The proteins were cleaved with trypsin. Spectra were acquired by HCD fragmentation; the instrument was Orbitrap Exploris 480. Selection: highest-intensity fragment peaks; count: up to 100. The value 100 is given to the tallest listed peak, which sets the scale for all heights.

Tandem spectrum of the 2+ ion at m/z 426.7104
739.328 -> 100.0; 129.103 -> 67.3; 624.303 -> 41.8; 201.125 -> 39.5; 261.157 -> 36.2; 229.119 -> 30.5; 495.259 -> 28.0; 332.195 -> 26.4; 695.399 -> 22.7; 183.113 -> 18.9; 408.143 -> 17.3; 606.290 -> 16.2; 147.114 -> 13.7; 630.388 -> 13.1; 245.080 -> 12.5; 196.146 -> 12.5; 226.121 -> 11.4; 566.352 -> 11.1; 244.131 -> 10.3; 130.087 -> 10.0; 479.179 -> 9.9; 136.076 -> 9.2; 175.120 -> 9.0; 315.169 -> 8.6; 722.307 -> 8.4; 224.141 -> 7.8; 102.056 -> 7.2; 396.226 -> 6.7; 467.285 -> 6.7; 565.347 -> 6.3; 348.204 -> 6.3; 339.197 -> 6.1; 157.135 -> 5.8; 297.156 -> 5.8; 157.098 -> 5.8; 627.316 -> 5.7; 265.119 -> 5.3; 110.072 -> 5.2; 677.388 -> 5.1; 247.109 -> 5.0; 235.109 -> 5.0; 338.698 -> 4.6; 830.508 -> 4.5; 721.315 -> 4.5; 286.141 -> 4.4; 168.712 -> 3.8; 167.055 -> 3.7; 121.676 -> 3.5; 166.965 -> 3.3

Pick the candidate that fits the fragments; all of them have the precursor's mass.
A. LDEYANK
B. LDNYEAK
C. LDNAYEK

Final answer: A, LDEYANK.

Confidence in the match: near certain
Peak labels: {"imm(E)": 102.056, "y1-H2O": 129.103, "y1-NH3": 130.087, "imm(Y)": 136.076, "y1": 147.114, "a2": 201.125, "b2": 229.119, "internal-YA": 235.109, "y2-NH3": 244.131, "internal-DE": 245.080, "y2": 261.157, "y3-NH3": 315.169, "y3": 332.195, "internal-DEY": 408.143, "internal-DEYA": 479.179, "y4": 495.259, "y5-H2O": 606.290, "y5": 624.303, "y6-H2O": 721.315, "y6-NH3": 722.307, "y6": 739.328}